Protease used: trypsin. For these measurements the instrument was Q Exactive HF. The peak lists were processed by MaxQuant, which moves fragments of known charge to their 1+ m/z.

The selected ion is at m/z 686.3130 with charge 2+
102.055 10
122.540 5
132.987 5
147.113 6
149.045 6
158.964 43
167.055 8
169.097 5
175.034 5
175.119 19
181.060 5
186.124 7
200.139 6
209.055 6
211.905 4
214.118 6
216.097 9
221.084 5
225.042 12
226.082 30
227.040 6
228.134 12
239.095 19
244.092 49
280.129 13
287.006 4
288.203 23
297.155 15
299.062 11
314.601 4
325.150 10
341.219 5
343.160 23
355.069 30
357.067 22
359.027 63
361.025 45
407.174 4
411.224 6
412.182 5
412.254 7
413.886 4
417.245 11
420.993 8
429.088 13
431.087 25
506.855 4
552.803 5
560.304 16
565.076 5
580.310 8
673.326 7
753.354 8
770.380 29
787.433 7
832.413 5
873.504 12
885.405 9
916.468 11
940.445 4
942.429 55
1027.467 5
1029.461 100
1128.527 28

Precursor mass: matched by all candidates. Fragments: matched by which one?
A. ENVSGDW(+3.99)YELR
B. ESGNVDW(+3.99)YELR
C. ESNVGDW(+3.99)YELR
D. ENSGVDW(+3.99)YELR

Choose A, ENVSGDW(+3.99)YELR.

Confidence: probable
Fragment ions:
y(8)	1029.461
y(7)	942.429
b(2)	244.092
b(2)-H2O	226.082
y(5)	770.380
y(9)	1128.527
y(2)	288.203
b(3)	343.160
y(1)	175.119
y(3)	417.245
b(3)-H2O	325.150
a(1)	102.055
a(2)	216.097
y(6)	885.405
y(4)	580.310
y(5)-NH3	753.354
NV-CO internal	186.124
NV internal	214.118
b(4)-H2O	412.182